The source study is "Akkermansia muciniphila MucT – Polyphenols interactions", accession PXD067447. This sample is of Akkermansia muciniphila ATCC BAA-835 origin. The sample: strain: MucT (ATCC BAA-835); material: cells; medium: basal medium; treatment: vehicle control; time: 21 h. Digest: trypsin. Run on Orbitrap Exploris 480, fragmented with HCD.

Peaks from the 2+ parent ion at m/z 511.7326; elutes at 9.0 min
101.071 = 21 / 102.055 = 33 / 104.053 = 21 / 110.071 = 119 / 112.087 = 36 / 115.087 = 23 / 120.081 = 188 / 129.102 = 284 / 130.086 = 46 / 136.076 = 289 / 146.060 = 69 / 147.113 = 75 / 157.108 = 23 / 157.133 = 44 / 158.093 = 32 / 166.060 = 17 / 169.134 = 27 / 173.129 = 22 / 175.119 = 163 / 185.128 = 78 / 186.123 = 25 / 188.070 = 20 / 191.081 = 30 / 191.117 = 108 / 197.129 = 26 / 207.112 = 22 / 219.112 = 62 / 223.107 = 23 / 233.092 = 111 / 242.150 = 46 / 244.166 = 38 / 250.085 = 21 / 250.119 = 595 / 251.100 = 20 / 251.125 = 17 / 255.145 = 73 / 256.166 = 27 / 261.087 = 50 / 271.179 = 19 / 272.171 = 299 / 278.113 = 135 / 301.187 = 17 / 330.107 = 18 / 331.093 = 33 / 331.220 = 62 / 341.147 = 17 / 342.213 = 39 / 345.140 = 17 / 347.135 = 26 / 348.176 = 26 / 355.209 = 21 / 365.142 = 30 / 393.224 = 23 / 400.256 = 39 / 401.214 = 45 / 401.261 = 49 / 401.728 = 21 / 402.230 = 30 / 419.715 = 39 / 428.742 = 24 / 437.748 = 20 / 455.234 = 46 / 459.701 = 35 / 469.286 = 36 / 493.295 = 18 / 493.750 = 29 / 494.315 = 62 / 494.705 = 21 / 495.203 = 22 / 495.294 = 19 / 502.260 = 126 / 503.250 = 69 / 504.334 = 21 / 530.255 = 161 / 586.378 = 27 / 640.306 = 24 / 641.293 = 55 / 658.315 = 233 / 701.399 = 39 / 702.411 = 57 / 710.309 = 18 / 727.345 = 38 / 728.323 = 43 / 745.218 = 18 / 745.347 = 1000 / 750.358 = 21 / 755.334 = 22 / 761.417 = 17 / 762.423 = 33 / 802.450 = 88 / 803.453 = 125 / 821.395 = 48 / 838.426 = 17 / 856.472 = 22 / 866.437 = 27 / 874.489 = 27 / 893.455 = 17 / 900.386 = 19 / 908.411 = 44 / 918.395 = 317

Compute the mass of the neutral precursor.
Mass (neutral) 1021.451 Da, computed as (m/z − 1.00728) × 2.

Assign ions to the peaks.
ion	m/z
y1	175.12
y2	272.17
y3	401.21
y4	530.26
y5	658.32
y6	745.35
y7	908.41
b2	278.11
b3	365.14
y1-H2O	157.11
y1-NH3	158.09
y2-NH3	255.15
y5-H2O	640.31
y5-NH3	641.29
y6-NH3	728.32
b2-NH3	261.09
b3-H2O	347.14
a2	250.12
internal SQE	345.14
immonium Q	101.07
immonium E	102.06
immonium R-NH3	112.09
immonium Y	136.08

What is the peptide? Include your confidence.
NYSQEEPR, probability 99%